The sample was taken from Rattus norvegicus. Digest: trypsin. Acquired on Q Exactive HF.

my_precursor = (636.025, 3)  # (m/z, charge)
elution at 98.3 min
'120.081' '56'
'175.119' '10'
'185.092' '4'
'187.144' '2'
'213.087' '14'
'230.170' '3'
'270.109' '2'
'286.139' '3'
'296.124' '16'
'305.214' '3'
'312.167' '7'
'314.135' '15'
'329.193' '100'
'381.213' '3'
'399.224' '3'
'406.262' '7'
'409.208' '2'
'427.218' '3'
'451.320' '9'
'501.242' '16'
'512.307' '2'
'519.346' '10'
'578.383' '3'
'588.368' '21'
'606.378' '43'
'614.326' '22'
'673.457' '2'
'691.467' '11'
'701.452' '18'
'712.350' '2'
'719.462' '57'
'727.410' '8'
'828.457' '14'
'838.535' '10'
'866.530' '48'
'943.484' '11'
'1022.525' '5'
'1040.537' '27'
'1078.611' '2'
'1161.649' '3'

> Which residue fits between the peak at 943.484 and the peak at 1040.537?
The gap comes to 97.053. The residue that fits is proline (P), residue mass 97.053.

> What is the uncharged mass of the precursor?
Applying (m/z − 1.00728) × 3 yields 1905.053 Da.

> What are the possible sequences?
(tmtpro)-TLSLFPDTLLGDPGR
Certainty: 99%

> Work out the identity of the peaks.
y1 = 175.119, y3 = 329.193, y5 = 501.242, y6 = 614.326, y7 = 727.410, y8 = 828.457, y9 = 943.484, y10 = 1040.537, b1 = 406.262, b2 = 519.346, b3 = 606.378, b4 = 719.462, b5 = 866.530, b7 = 1078.611, y3-NH3 = 312.167, y10-H2O = 1022.525, b3-H2O = 588.368, b4-H2O = 701.452, b8-H2O = 1161.649, a3 = 578.383, a4 = 691.467, a5 = 838.535, int PD-CO = 185.092, int PD = 213.087, int GDP = 270.109, int LGD = 286.139, int PDT-H2O = 296.124, int PDT = 314.135, int LLGD = 399.224, int PDTL = 427.218, imm F = 120.081, tag ion = 305.214

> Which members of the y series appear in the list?
y1, y3, y5, y6, y7, y8, y9 and y10.

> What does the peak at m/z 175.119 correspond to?
The peak at m/z 175.119 belongs to y1, i.e. the last residue (R), charge 1+.

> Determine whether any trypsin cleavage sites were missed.
No site was missed.